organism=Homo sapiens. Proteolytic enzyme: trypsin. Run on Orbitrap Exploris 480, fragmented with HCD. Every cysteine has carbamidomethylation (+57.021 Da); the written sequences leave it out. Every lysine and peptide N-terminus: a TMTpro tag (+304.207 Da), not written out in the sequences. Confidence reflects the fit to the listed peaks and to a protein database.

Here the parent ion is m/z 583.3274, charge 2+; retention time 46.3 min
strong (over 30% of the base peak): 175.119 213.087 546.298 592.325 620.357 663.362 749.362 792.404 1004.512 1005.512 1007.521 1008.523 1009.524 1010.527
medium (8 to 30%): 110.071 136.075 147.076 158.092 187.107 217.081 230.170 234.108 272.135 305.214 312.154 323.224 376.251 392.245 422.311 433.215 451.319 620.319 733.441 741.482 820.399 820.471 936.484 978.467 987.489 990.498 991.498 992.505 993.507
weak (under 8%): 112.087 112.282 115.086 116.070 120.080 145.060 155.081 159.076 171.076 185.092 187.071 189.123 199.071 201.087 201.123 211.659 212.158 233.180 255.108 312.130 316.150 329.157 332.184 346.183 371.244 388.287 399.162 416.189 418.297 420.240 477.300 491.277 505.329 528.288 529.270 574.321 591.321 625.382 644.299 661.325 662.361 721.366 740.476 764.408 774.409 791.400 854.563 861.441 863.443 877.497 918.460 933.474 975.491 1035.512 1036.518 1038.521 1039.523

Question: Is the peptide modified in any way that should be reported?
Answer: No, there is none to report.

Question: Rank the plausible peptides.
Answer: SLDLSGNR
ID confidence: high

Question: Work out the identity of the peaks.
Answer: Imm-R-NH3 = 112.087, y1-NH3 = 158.092, y1 = 175.119, y2-NH3 = 272.135, whole tag = 305.214, DLS internal = 316.150, y3-NH3 = 329.157, y3 = 346.183, b1 = 392.245, y4-NH3 = 416.189, y4 = 433.215, b2 = 505.329, y5-H2O = 528.288, y5-NH3 = 529.270, y5 = 546.298, precursor-H2O++ = 574.321, b3 = 620.357, y6-NH3 = 644.299, y6 = 661.325, b4 = 733.441, y7 = 774.409, b5 = 820.471, b6 = 877.497